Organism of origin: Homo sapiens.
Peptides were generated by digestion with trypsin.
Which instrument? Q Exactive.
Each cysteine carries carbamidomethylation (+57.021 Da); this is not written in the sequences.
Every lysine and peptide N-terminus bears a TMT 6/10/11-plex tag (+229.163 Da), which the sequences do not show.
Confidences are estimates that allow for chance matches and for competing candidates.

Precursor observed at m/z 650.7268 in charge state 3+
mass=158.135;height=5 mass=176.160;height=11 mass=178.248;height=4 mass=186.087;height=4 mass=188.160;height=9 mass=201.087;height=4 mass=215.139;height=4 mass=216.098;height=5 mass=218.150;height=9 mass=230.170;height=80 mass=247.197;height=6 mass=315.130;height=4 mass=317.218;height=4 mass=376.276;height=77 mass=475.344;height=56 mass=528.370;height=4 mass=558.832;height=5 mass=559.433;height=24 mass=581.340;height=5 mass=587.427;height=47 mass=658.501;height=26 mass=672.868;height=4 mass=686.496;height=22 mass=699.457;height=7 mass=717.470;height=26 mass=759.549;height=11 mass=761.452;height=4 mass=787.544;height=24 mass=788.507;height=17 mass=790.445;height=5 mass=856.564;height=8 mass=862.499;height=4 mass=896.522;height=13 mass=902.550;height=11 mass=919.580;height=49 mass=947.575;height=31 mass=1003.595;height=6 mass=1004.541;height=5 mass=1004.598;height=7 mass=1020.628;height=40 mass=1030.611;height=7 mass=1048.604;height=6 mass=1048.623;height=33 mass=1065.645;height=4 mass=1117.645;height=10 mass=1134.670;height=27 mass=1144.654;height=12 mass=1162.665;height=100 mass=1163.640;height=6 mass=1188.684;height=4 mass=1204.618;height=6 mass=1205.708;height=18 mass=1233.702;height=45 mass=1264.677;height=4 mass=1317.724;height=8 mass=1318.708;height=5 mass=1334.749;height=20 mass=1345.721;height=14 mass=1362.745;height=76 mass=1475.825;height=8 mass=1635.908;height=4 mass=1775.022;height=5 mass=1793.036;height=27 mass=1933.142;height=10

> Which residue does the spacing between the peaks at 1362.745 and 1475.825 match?
Measured gap 113.080 versus residue mass 113.084: a match to leucine or isoleucine (L/I).

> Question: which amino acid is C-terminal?
Residue: lysine (K).

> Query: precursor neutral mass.
From (m/z − 1.00728) × 3 we get 1949.159 Da.

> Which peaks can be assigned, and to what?
376.276  y1
475.344  y2
717.470  y4
788.507  y5
902.550  y6
1003.595  y7
1264.677  y9
587.427  b1
686.496  b2
787.544  b3
947.575  b4
1048.623  b5
1162.665  b6
1233.702  b7
1362.745  b8
1475.825  b9
699.457  y4-H2O
1030.611  b5-H2O
1144.654  b6-H2O
1345.721  b8-NH3
672.868  b8-H2O(2+)
559.433  a1
658.501  a2
759.549  a3
919.580  a4
1020.628  a5
1134.670  a6
1205.708  a7
1334.749  a8
186.087  int NA
201.087  int AE
216.098  int TN
315.130  int NAE
230.170  cleaved tag
1004.598  y7 isotope

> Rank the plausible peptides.
KVTCTNAELVK
Probability: 99%

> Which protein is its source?
Complement C5 (C5, P01031), residues 1603 to 1613.

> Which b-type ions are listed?
b1, b2, b3, b4, b5, b6, b7, b8 and b9.

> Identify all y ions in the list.
y1, y2, y4, y5, y6, y7 and y9.

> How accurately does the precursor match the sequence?
Using the theoretical m/z of 650.7269, one obtains an error of -0.1 ppm.